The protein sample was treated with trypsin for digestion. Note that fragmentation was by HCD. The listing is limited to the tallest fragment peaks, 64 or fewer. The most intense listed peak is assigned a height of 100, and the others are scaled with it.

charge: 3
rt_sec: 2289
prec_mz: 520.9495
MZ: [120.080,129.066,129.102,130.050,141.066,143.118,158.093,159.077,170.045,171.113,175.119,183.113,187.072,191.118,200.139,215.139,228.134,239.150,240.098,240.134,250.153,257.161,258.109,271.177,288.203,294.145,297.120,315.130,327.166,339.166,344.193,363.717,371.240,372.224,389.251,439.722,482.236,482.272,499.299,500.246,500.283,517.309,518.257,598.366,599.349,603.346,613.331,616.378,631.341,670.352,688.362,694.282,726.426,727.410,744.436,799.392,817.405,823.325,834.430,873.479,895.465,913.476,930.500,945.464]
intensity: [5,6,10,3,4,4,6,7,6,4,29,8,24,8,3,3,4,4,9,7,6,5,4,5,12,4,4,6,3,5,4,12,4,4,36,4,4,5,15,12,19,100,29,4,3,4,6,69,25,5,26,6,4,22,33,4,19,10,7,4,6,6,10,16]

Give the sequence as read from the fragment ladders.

Precursor neutral mass is 1559.827 Da (m/z 520.9495, charge state 3+).

y series | from C-terminus | start H2O + H+ (19.018):
y1 175.119: +156.101 = R
y2 288.203: +113.084 = L/I
y3 389.251: +101.048 = T
y4 517.309: +128.058 = Q
y5 616.378: +99.069 = V
y6 744.436: +128.058 = Q
y7 873.479: +129.043 = E
y8 930.500: +57.021 = G
Final y -> MH+: 630.33 = an unread stretch

From the N-terminus, the b series, with one proton (1.007) as its origin:
b2 257.161: +256.154 = a gap consistent with K + Q
b3 344.193: +87.032 = S
b5 518.257: +174.064 = tentatively S + S
b6 631.341: +113.084 = L/I
b7 688.362: +57.021 = G
b8 817.405: +129.043 = E
b9 945.464: +128.059 = Q

Reading, N- to C-terminus: [gap 256.154]S[gap 174.064]LGEQVQTLR (unresolved stretches are given as masses). Leu and Ile weigh the same, so both are written L.

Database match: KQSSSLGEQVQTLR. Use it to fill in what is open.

- KQ: calculated 256.154, observed 256.154
- SS: calculated 174.064, observed 174.064
Peptide mass: 1559.827 Da (calculated).

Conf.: confident, 99%
Ion assignments:
ion	m/z
y1	175.119
y2	288.203
y3	389.251
y4	517.309
y5	616.378
y6	744.436
y7	873.479
y8	930.500
b2	257.161
b3	344.193
b5	518.257
b6	631.341
b7	688.362
b8	817.405
b9	945.464
y1-NH3	158.093
y2-NH3	271.177
y3-H2O	371.240
y3-NH3	372.224
y4-H2O	499.299
y4-NH3	500.283
y4-H2O++	250.153
y5-H2O	598.366
y5-NH3	599.349
y6-H2O	726.426
y6-NH3	727.410
y6-H2O++	363.717
y8-NH3	913.476
b2-H2O	239.150
b2-NH3	240.134
b2-H2O++	120.080
b3-NH3	327.166
b5-H2O	500.246
b6-H2O	613.331
b7-H2O	670.352
b8-H2O	799.392
a6	603.346
int. LG-CO	143.118
int. GE-CO	159.077
int. LG	171.113
int. GE	187.072
int. QV-CO	200.139
int. TL	215.139
int. QV	228.134
int. EQ-H2O	240.098
int. EQ	258.109
int. GEQ-H2O	297.120
int. GEQ	315.130